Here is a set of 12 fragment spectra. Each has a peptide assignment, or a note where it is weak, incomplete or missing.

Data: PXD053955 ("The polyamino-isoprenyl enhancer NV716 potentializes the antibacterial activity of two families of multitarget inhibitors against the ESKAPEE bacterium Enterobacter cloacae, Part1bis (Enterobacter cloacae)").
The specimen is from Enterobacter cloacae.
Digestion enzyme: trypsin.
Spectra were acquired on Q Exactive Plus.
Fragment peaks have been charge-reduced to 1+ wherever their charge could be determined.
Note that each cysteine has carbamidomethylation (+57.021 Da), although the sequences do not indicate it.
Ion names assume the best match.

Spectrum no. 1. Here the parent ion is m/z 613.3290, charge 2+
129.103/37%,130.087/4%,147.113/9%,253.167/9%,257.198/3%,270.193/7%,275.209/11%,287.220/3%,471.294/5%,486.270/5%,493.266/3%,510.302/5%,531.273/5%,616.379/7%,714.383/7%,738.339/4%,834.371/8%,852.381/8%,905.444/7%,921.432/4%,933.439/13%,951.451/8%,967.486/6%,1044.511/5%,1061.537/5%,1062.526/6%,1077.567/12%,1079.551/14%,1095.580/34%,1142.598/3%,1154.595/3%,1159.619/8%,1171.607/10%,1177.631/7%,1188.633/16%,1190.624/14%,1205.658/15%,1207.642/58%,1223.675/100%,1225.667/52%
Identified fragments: 147.113 -> y1 +K, 275.209 -> y2 +K, 270.193 -> b2 +LR, 486.270 -> b4 +SE, 738.339 -> b6 +ID[Cation:Al], 852.381 -> b7 +N, 951.451 -> b8 +V, 1079.551 -> b9 +K, 129.103 -> y1-H2O, 130.087 -> y1-NH3, 257.198 -> y2-H2O, 471.294 -> y4-NH3, 253.167 -> b2-NH3, 834.371 -> b7-H2O, 933.439 -> b8-H2O, 1061.537 -> b9-H2O, 1062.526 -> b9-NH3, 531.273 -> b9-H2O++
Likeliest peptide: LRSEIDNVKK plus an aluminium ion in place of three protons (+23.958 Da), site not determined
Chance of being right: 0.90

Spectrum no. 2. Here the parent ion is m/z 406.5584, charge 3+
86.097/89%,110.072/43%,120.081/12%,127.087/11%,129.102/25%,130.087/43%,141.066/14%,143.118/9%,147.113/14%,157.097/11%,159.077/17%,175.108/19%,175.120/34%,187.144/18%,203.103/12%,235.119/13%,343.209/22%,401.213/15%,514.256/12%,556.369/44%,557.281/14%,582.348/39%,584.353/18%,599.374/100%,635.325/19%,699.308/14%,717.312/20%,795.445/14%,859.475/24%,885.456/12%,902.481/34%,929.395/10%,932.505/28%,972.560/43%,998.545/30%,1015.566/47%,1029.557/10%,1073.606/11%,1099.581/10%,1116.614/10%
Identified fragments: 175.120 -> y1 +R, 599.374 -> y4 +PK[Carbamyl]R, 902.481 -> y7 +STD, 1015.566 -> y8 +L, 1116.614 -> y9 +T, 203.103 -> b2 +TT, 582.348 -> y4-NH3, 885.456 -> y7-NH3, 998.545 -> y8-NH3, 1099.581 -> y9-NH3, 175.108 -> a2, 86.097 -> imm. L/I
Likeliest peptide: TTLSTDPK[Carbamyl]RR
Chance of being right: 0.85
Alternatives: something unlisted (0.15)
PTMs: carbamylation on K8
Molecular formula: C49H88N18O18

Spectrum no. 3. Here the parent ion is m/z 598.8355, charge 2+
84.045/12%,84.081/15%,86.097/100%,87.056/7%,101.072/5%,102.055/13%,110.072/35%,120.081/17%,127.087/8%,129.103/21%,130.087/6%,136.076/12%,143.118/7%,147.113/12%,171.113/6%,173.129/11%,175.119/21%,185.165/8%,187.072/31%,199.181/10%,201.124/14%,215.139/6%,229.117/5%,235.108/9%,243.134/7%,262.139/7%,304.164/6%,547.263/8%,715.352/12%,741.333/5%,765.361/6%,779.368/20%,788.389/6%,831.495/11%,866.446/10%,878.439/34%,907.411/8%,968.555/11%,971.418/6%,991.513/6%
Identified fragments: 147.113 -> y1 +K, 831.495 -> y8, 968.555 -> y9 +H, 229.117 -> b2 +T[Formyl]V, 866.446 -> b8, 129.103 -> y1-H2O, 130.087 -> y1-NH3, 102.055 -> a1, 201.124 -> a2, 84.045 -> imm. Q-NH3, 84.081 -> imm. K-NH3, 86.097 -> imm. L/I, 101.072 -> imm. Q, 110.072 -> imm. H
Likeliest peptide: T[Formyl]VHSLTQALAK
Chance of being right: 0.20
Alternatives: [Formyl]-TVHSLTQALAK (0.15); something unlisted (0.65)
These differ only in where the modification sits.

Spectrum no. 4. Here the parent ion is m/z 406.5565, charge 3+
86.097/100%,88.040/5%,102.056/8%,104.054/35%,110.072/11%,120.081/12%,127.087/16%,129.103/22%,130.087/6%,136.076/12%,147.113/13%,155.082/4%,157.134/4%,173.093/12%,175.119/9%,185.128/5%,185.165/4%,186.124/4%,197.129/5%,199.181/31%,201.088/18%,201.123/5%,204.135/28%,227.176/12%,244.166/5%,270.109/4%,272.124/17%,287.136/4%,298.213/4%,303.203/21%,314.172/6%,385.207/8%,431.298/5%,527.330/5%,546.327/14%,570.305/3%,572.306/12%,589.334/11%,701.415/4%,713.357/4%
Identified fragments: 147.113 -> y1 +K, 204.135 -> y2 +G, 303.203 -> y3 +V, 589.334 -> y5 +DK[Carbamyl], 227.176 -> b2 +LI, 298.213 -> b3 +A, 129.103 -> y1-H2O, 130.087 -> y1-NH3, 186.124 -> y2-H2O, 572.306 -> y5-NH3, 199.181 -> a2, 157.134 -> internal IA-CO, 173.093 -> internal AE-CO, 185.128 -> internal IA, 201.088 -> internal AE, 272.124 -> internal AEA, 287.136 -> internal DK[Carbamyl], 314.172 -> internal IAE, 385.207 -> internal IAEA, 86.097 -> imm. L/I, 88.040 -> imm. D, 102.056 -> imm. E, 104.054 -> imm. M
Likeliest peptide: LIAEAMDK[Carbamyl]VGK
Chance of being right: 0.80
Alternatives: something unlisted (0.20)

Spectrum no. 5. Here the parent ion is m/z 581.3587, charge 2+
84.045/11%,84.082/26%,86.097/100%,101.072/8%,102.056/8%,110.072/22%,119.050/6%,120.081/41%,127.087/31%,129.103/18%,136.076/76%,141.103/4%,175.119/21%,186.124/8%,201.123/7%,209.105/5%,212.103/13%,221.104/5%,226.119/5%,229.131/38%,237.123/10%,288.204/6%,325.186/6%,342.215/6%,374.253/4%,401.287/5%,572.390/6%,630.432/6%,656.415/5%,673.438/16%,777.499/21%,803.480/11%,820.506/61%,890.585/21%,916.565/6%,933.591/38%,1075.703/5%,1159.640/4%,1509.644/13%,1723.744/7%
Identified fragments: 175.119 -> y1 +R, 820.506 -> y7, 933.591 -> y8 +I, 229.131 -> b2 +GK[Carbamyl], 342.215 -> b3 +I, 803.480 -> y7-NH3, 916.565 -> y8-NH3, 212.103 -> b2-NH3, 325.186 -> b3-NH3, 84.082 -> imm. K-NH3, 86.097 -> imm. L/I, 120.081 -> imm. F
Likeliest peptide: GK[Carbamyl]ILFVGTKR
Chance of being right: 0.20
Alternatives: [Carbamyl]-GKILFVGTKR (0.15); something unlisted (0.65)
These differ only in where the modification sits.

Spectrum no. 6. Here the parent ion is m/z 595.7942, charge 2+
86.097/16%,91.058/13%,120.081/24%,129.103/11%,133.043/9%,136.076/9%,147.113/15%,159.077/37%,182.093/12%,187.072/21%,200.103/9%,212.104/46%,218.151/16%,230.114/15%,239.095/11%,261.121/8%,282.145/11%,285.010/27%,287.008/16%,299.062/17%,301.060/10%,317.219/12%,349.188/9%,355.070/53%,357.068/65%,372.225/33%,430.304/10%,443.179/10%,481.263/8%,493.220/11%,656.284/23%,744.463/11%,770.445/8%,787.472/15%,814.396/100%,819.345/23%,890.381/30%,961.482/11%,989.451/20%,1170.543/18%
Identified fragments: 147.113 -> y1 +K, 218.151 -> y2 +A, 317.219 -> y3 +V, 430.304 -> y4 +I, 787.472 -> y7 +DAK[Carbamyl], 187.072 -> b2 +DA, 129.103 -> y1-H2O, 770.445 -> y7-NH3, 159.077 -> a2, 86.097 -> imm. L/I, 133.043 -> imm. C(cam)
Likeliest peptide: DAGCDAK[Carbamyl]IVAK
Chance of being right: 0.75
Alternatives: something unlisted (0.25)

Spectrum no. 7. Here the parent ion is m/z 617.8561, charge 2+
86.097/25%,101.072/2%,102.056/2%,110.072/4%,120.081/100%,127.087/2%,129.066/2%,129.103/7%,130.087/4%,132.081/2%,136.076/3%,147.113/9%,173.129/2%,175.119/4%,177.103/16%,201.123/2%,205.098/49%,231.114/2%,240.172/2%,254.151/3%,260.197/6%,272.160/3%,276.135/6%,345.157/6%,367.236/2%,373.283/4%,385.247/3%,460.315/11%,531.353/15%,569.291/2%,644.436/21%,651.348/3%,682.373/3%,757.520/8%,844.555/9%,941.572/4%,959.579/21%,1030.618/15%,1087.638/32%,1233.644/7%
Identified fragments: 147.113 -> y1 +K, 260.197 -> y2 +L, 373.283 -> y3 +L, 460.315 -> y4 +S, 531.353 -> y5 +A, 644.436 -> y6 +L, 757.520 -> y7 +L, 844.555 -> y8 +S, 959.579 -> y9 +S[Formyl], 1030.618 -> y10 +A, 1087.638 -> y11 +G, 205.098 -> b2 +FG, 276.135 -> b3 +A, 129.103 -> y1-H2O, 130.087 -> y1-NH3, 941.572 -> y9-H2O, 177.103 -> a2, 101.072 -> internal GA-CO, 129.066 -> internal GA, 173.129 -> internal SL-CO, 201.123 -> internal SL, 254.151 -> internal LAS-H2O, 272.160 -> internal LAS, 385.247 -> internal SLLA, 86.097 -> imm. L/I, 120.081 -> imm. F
Likeliest peptide: FGAS[Formyl]SLLASLLK
Chance of being right: 0.75
Alternatives: FGASS[Formyl]LLASLLK (0.15)
These differ only in where the modification sits.

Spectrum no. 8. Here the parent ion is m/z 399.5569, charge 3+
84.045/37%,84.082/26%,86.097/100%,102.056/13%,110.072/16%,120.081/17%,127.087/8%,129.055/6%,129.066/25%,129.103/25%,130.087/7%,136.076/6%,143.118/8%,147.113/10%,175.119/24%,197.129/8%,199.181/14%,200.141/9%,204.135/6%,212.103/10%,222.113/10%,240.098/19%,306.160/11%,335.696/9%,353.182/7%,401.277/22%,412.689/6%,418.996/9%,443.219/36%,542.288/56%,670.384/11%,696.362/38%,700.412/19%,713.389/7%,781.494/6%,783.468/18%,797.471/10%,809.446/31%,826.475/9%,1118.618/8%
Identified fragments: 175.119 -> y1 +R, 306.160 -> y2 +M, 443.219 -> y3 +H, 222.113 -> y3++, 542.288 -> y4 +V, 713.389 -> y5 +K[Carbamyl], 826.475 -> y6 +L, 696.362 -> y5-NH3, 809.446 -> y6-NH3, 240.098 -> b2-H2O, 353.182 -> b3-H2O, 102.056 -> a1, 84.045 -> imm. E-H2O, 86.097 -> imm. L/I, 110.072 -> imm. H
Likeliest peptide: EQILK[Carbamyl]VHMR
Chance of being right: 0.80
Alternatives: something unlisted (0.20)

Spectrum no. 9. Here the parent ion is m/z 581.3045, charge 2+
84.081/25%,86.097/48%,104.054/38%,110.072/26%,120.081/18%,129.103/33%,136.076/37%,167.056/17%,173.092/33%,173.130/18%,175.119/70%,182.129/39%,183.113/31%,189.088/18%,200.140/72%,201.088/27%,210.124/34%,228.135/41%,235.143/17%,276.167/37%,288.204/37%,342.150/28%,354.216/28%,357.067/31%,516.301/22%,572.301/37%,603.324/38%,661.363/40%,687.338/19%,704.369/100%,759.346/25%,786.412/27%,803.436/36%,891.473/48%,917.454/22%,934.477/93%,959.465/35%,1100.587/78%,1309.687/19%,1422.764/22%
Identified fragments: 175.119 -> y1 +R, 603.324 -> y5, 704.369 -> y6 +T, 803.436 -> y7 +V, 934.477 -> y8 +M, 228.135 -> b2 +QV, 687.338 -> y6-NH3, 786.412 -> y7-NH3, 917.454 -> y8-NH3, 210.124 -> b2-H2O, 342.150 -> b3-NH3, 200.140 -> a2, 572.301 -> precursor-H2O++, 173.092 -> internal AE-CO, 201.088 -> internal AE, 104.054 -> imm. M
Likeliest peptide: QVMVTGK[Carbamyl]AER
Chance of being right: 0.80
Alternatives: something unlisted (0.20)

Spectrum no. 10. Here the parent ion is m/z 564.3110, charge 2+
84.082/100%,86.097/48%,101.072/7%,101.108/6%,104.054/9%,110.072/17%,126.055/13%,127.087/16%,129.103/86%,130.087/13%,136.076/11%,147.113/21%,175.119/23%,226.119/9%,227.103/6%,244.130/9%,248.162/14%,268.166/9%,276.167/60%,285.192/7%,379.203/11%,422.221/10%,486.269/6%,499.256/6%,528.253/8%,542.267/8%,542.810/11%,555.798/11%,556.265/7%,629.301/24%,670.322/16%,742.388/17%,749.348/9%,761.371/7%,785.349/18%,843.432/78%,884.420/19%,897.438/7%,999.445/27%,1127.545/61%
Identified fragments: 175.119 -> y1 +R, 276.167 -> y2 +T, 528.253 -> y4 +HD, 629.301 -> y5 +T, 742.388 -> y6 +L, 843.432 -> y7 +T, 422.221 -> y7++, 486.269 -> y8++ +K, 285.192 -> b2 +[Carbamyl]-IK, 268.166 -> b2-NH3, 129.103 -> a1, 555.798 -> precursor-NH3++, 84.082 -> imm. K-NH3, 86.097 -> imm. L/I, 101.108 -> imm. K, 110.072 -> imm. H
Likeliest peptide: [Carbamyl]-IKTLTHDTR
Chance of being right: 0.45
Alternatives: IK[Carbamyl]TLTHDTR (0.25); something unlisted (0.30)
These differ only in where the modification sits.

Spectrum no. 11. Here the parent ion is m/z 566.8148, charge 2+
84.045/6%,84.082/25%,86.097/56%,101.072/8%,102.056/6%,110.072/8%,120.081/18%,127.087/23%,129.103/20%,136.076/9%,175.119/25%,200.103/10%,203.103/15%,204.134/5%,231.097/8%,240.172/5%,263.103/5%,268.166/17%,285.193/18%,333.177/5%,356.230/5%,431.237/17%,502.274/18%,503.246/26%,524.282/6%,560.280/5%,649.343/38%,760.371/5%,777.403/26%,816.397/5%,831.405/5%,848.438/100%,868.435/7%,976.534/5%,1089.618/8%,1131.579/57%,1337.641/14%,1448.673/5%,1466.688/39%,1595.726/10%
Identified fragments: 175.119 -> y1 +R, 431.237 -> y4 +AQG, 502.274 -> y5 +A, 649.343 -> y6 +F, 777.403 -> y7 +Q, 848.438 -> y8 +A, 285.193 -> b2 +LK[Carbamyl], 356.230 -> b3 +A, 760.371 -> y7-NH3, 268.166 -> b2-NH3, 200.103 -> internal AQ, 84.045 -> imm. Q-NH3, 86.097 -> imm. L/I, 101.072 -> imm. Q, 120.081 -> imm. F
Likeliest peptide: LK[Carbamyl]AQFAAQGR
Chance of being right: 0.55
Alternatives: [Carbamyl]-LKAQFAAQGR (0.30); something unlisted (0.15)
These differ only in where the modification sits.

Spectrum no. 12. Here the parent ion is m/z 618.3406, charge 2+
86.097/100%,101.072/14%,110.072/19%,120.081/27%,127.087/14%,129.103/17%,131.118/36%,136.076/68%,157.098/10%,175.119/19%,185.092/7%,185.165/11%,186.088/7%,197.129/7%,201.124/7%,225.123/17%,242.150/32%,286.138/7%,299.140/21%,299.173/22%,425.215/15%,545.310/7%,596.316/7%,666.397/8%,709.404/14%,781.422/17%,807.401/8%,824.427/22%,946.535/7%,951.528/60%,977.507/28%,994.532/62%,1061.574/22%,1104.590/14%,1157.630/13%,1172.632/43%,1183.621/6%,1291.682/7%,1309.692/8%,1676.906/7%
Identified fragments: 175.119 -> y1 +R, 425.215 -> y3 +SY, 596.316 -> y4 +K[Carbamyl], 709.404 -> y5 +L, 824.427 -> y6 +D, 994.532 -> y8 +GI, 242.150 -> b2 +LQ, 299.173 -> b3 +G, 1061.574 -> b9, 807.401 -> y6-NH3, 977.507 -> y8-NH3, 1104.590 -> y9-H2O, 225.123 -> b2-NH3, 186.088 -> internal QG, 286.138 -> internal GID, 86.097 -> imm. L/I, 101.072 -> imm. Q, 136.076 -> imm. Y
Likeliest peptide: LQGIDLK[Carbamyl]SYR
Chance of being right: 0.90
PTMs: carbamylation on K7
Molecular formula: C54H90N16O17